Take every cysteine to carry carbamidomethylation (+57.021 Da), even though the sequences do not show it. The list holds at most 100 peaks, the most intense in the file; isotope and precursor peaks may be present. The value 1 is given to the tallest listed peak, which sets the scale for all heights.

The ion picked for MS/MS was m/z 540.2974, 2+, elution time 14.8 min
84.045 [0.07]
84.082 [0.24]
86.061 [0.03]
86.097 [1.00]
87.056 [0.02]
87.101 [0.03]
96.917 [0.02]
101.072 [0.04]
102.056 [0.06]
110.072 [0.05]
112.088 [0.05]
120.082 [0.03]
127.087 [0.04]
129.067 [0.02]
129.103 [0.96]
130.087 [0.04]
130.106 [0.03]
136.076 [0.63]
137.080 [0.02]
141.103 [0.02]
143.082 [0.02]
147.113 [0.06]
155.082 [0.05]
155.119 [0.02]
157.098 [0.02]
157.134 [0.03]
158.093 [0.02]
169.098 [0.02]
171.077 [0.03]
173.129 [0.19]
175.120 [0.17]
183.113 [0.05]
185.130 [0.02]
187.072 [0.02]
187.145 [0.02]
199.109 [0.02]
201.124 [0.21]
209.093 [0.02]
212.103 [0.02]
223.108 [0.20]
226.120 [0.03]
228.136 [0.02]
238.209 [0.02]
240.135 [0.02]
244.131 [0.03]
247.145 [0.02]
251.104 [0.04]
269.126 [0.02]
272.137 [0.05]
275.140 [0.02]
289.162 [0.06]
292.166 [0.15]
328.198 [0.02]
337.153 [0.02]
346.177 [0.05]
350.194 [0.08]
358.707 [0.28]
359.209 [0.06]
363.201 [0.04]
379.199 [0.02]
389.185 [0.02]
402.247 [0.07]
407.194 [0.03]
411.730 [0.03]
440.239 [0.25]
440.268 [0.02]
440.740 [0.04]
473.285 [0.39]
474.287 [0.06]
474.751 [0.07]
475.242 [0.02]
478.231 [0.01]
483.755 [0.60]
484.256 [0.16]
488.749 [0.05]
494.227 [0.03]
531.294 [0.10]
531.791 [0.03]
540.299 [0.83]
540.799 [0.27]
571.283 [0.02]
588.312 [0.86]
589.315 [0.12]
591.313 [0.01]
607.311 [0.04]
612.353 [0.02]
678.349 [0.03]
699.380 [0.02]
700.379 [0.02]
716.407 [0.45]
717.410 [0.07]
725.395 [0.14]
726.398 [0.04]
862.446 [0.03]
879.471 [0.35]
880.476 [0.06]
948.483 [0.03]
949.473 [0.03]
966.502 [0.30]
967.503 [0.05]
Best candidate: ISYKDAINR (prob. 0.99)
PTMs: none
Elemental formula: C47H78N14O15
Calculated mass: 1078.5771 Da
Explained intensity: 80%
Cleavages seen: 8 of 8
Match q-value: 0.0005
Protein's organism: Homo sapiens
Observed mass: 1078.580 Da
Order not fixed by the main ion series: none
Ions assigned:
- imm. L/I, 86.097
- y5, 588.312
- precursor²⁺, 540.299
- imm. Y, 136.076
- y8²⁺, 483.755
- y6, 716.407
- y4, 473.285
- y7, 879.471
- y8, 966.502
- y6²⁺, 358.707
- precursor²⁺ isotope, 540.799
- y7²⁺, 440.239
- imm. K-NH3, 84.082
- b2, 201.124
- internal SY-CO, 223.108
- a2, 173.129
- y1, 175.120
- y8²⁺ isotope, 484.256
- internal YK, 292.166
- y5 isotope, 589.315
- precursor-H2O²⁺, 531.294
- y6-NH3²⁺, 350.194
- y3, 402.247
- y8-H2O²⁺, 474.751
- y6 isotope, 717.410
- y2, 289.162
- y7 isotope, 880.476
- y4 isotope, 474.287
- y6²⁺ isotope, 359.209
- b3-H2O, 346.177
- imm. R-NH3, 112.088
- y8 isotope, 967.503
- b2-H2O, 183.113
- y2-NH3, 272.137
- y7²⁺ isotope, 440.740
- internal SY, 251.104
- b5, 607.311
- internal AI-CO, 157.134
- internal SYKD, 494.227
- precursor-H2O²⁺ isotope, 531.791
- internal KD, 244.131
- b6, 678.349
- imm. L/I isotope, 87.101
- y7-NH3, 862.446
- y8-NH3, 949.473
- internal YKD, 407.194
- internal SYK, 379.199
- internal IN, 228.136
- y1-NH3, 158.093
- imm. Y isotope, 137.080
- imm. N, 87.056
- y5-NH3, 571.283
- y8-NH3²⁺, 475.242
- internal DA, 187.072
- y6-NH3, 699.380
- internal AI, 185.130
- y6-NH3 isotope, 700.379
- internal YKDA, 478.231

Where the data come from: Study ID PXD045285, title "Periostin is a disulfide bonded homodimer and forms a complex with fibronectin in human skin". Origin (species): Homo sapiens. Conditions of this sample: material: skin; fraction: lower gel band. The digestion used trypsin. Measured on Orbitrap Eclipse (HCD).